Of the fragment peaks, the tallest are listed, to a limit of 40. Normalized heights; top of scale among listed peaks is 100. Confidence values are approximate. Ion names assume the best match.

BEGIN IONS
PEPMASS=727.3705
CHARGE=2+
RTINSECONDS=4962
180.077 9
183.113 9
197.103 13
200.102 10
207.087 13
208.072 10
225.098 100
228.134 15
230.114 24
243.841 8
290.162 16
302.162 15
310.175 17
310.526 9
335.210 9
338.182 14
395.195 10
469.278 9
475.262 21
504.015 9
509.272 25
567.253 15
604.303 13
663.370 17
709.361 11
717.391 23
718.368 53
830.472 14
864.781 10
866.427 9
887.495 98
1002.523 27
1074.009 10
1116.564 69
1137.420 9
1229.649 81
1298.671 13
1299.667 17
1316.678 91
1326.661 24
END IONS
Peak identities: 475.26: y4, 604.30: y5, 717.39: y6, 830.47: y7, 887.50: y8, 1002.52: y9, 1116.56: y10, 1229.65: y11, 1316.68: y12, 225.10: b2, 338.18: b3, 567.25: b5, 1298.67: y12-H2O, 207.09: b2-H2O, 197.10: a2, 718.37: precursor-H2O^2, 228.13: internal IN, 1299.67: y12-H2O iso1
Peptide: HSINDGIIENSVR (high)
Modified residues: none | Elemental formula: C60H100N20O22 | Monoisotopic mass: 1452.7321 Da | Precursor error: -3.9 ppm | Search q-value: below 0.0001 | Species: Chlorobaculum tepidum | Order not fixed by the main ion series: N10-R13

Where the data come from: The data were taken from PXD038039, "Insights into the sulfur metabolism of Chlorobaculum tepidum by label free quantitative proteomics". The sample was obtained from Chlorobaculum tepidum TLS. The sample: material: whole cell lysate; time: 20 hours post incubation. Digestion of the proteins employed trypsin. Tandem mass spectra were obtained by HCD.